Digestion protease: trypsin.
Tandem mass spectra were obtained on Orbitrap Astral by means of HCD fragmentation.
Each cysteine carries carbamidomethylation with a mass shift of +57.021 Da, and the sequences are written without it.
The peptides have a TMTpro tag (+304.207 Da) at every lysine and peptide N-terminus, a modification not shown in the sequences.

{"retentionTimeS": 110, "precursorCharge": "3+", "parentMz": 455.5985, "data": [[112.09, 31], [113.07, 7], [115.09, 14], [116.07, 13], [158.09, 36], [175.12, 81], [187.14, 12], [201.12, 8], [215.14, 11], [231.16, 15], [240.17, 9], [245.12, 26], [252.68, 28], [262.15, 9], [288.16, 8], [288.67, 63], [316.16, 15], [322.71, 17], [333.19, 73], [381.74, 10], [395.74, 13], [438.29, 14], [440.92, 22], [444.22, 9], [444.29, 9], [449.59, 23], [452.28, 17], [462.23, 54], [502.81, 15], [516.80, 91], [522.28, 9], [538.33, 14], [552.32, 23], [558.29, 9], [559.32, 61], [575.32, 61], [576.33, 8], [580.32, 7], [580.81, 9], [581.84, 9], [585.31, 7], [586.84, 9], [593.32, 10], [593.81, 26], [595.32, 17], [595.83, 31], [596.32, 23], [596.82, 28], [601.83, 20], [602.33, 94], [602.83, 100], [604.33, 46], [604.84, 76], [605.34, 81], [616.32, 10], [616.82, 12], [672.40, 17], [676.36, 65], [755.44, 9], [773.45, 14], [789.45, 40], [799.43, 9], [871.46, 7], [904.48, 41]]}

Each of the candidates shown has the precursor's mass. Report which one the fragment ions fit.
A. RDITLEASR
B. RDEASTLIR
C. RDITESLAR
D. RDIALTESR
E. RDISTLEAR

RDITLEASR, option A.

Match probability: 99%
Fragment assignments:
| m/z | ion |
|---|---|
| 112.09 | imm. R-NH3 |
| 158.09 | y1-NH3 |
| 175.12 | y1 |
| 187.14 | internal IT-CO |
| 215.14 | internal IT |
| 231.16 | b1++ |
| 245.12 | y2-NH3 |
| 262.15 | y2 |
| 288.16 | y5++ |
| 288.67 | b2++ |
| 316.16 | y3-NH3 |
| 333.19 | y3 |
| 395.74 | b4++ |
| 444.22 | y4-H2O |
| 449.59 | precursor-H2O+++ |
| 452.28 | b5++ |
| 462.23 | y4 |
| 516.80 | b6++ |
| 552.32 | b7++ |
| 558.29 | y5-NH3 |
| 559.32 | b2-NH3 |
| 575.32 | y5 |
| 586.84 | b8-H2O++ |
| 672.40 | b3-NH3 |
| 676.36 | y6 |
| 773.45 | b4-NH3 |
| 789.45 | y7 |
| 904.48 | y8 |